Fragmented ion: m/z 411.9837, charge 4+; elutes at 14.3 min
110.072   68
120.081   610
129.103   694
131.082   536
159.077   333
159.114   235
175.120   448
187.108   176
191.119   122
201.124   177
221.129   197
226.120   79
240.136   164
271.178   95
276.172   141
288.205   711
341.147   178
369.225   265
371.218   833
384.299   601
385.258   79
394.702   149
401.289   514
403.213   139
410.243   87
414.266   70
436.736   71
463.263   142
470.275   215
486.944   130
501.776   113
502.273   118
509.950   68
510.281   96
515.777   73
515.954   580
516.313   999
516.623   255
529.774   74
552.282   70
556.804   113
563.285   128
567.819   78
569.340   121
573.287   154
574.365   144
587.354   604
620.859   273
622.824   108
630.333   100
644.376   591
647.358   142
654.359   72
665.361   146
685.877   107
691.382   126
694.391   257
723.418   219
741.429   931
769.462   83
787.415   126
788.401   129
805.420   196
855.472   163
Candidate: VSAFKEKNPGADIIR (99%)
Modified residues: none
Molecular formula: C73H121N21O22
Share of listed intensity explained: 66%
Taxon: Acididesulfobacillus acetoxydans
Measured neutral mass: 1643.906 Da
Fragment assignments: 516.313 -> y4+; 741.429 -> y7+; 371.218 -> y7++; 288.205 -> y2+; 120.081 -> imm F; 587.354 -> y5+; 644.376 -> y6+; 515.954 -> y14+++; 131.082 -> int(SA-CO); 401.289 -> y3+; 175.120 -> y1+; 159.077 -> int(SA); 620.859 -> y11++; 694.391 -> y12++; 159.114 -> a2+; 723.418 -> y7-H2O+; 341.147 -> int(PGAD); 187.108 -> b2+; 240.136 -> b3-H2O+; 855.472 -> y8+; 463.263 -> y12+++; 276.172 -> int(FK); 486.944 -> y13+++; 569.340 -> y5-H2O+; 556.804 -> y10++; 622.824 -> b12++; 685.877 -> y12-NH3++; 271.178 -> y2-NH3+; 226.120 -> int(PGA)
Probable second peptide in the scan: VLDHSLVTPPR, charge 3, m/z 411.91; its peaks: 369.225 -> y3+; 470.275 -> y4+; 552.282 -> b5+; 665.361 -> b6+; 769.462 -> y7+

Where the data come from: Source organism: Acididesulfobacillus acetoxydans. Recorded for this sample: strain: DSM 29876; material: cells; medium: anoxic basal medium with glycerol and yeast extract; time: mid-exponential phase; treatment: sulfate as electron acceptor (20 mM sulfate). The digestion used trypsin. Note that the data were acquired on Orbitrap Exploris 480 with HCD fragmentation.